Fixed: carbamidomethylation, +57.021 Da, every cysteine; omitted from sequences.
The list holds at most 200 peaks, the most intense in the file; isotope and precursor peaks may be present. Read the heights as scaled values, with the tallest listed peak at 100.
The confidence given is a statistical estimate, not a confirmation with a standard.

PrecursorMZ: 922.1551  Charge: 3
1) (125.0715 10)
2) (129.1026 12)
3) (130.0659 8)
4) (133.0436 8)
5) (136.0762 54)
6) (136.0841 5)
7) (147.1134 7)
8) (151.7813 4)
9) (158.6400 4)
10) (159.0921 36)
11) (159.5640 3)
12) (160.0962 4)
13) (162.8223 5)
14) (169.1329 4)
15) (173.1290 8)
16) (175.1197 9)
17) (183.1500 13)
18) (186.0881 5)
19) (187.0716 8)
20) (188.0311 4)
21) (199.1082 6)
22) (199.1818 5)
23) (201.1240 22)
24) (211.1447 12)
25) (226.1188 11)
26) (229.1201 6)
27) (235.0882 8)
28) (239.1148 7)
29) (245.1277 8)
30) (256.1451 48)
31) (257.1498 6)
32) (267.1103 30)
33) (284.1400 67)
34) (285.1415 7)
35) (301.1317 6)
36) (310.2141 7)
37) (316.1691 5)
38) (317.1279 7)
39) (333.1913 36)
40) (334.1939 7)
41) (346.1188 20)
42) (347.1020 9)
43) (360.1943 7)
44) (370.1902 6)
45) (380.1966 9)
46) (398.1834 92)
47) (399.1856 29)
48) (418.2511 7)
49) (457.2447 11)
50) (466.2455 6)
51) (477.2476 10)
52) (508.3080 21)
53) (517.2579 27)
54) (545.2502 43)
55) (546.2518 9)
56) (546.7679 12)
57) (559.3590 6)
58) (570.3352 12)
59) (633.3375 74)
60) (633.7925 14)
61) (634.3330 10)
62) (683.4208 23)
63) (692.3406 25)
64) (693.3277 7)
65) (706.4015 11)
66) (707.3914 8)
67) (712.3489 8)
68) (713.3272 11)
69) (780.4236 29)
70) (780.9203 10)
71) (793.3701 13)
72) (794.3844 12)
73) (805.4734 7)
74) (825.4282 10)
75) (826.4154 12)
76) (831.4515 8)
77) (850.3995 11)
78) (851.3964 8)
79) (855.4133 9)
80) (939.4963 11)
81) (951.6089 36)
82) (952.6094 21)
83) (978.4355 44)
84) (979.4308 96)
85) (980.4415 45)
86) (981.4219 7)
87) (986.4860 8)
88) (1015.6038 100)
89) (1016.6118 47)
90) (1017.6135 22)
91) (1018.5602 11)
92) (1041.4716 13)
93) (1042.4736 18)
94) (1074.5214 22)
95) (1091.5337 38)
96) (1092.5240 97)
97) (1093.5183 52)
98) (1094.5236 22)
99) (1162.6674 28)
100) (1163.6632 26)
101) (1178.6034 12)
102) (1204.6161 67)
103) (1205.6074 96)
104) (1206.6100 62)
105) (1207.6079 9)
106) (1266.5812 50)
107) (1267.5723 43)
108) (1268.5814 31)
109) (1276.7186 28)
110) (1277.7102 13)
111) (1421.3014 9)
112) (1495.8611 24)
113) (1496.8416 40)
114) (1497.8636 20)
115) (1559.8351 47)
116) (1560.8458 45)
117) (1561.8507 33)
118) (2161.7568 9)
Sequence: HEPIGVCGQ[Deamidated]IIPWNFPLVM[Oxidation]LIWK, 85% or HEPIGVCGQIIPWNFPLVM[Oxidation]LIWK with an M+1 precursor, 10%
PTMs: deamidation on Q9 and oxidation on M19; Formula: C132H198N30O31S2; Calculated mass: 2763.4281 Da; Intensity explained: 67%; Organism: Homo sapiens; Observed mass: 2763.443 Da; Residues whose order the peaks leave open: H1-E2, P3-I4, G5-V6, P12-W13, P16-L17
Matched peaks (first sequence):
- 129.1026: y1-18
- 133.0436: imm(C(cam))
- 147.1134: y1
- 159.0921: imm(W)
- 160.0962: imm(W) iso1
- 183.1500: int. PI-28
- 187.0716: int. GQ[Deamidated]
- 211.1447: int. PI
- 239.1148: a2
- 245.1277: int. FP
- 256.1451: int. PW-28
- 257.1498: int. PW-28 iso1
- 267.1103: b2
- 284.1400: int. PW
- 285.1415: int. PW iso1
- 301.1317: int. WN
- 310.2141: int. PLV
- 316.1691: y2-17
- 317.1279: int. GVC
- 333.1913: y2
- 334.1939: y2 iso1
- 347.1020: int. CGQ[Deamidated]
- 360.1943: int. LVM[Oxidation]
- 398.1834: int. PWN
- 399.1856: int. PWN iso1
- 477.2476: b4
- 508.3080: y8^2+
- 545.2502: int. PWNF
- 546.2518: int. PWNF iso1
- 546.7679: b10^2+
- 559.3590: y4
- 570.3352: int. PLVM[Oxidation]L
- 633.3375: b6
- 683.4208: int. PLVM[Oxidation]LI
- 706.4015: y5
- 780.4236: y12^2+
- 780.9203: y12^2+ iso1
- 793.3701: b7
- 805.4734: y6
- 850.3995: b8
- 851.3964: b8 iso1
- 951.6089: y8-64
- 952.6094: y8-64 iso1
- 979.4308: b9
- 980.4415: b9 iso1
- 1015.6038: y8
- 1016.6118: y8 iso1
- 1017.6135: y8 iso2
- 1074.5214: b10-18
- 1092.5240: b10
- 1093.5183: b10 iso1
- 1094.5236: b10 iso2
- 1162.6674: y9
- 1163.6632: y9 iso1
- 1205.6074: b11
- 1206.6100: b11 iso1
- 1207.6079: b11 iso2
- 1276.7186: y10
- 1495.8611: y12-64
- 1559.8351: y12
- 1560.8458: y12 iso1
- 1561.8507: y12 iso2

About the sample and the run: The sample derives from Homo sapiens. Sample details: material: lens fiber cells; extract: urea-insoluble fraction; lens region: inner nucleus. Enzyme: trypsin. Acquisition details: instrument Q Exactive, fragmentation HCD.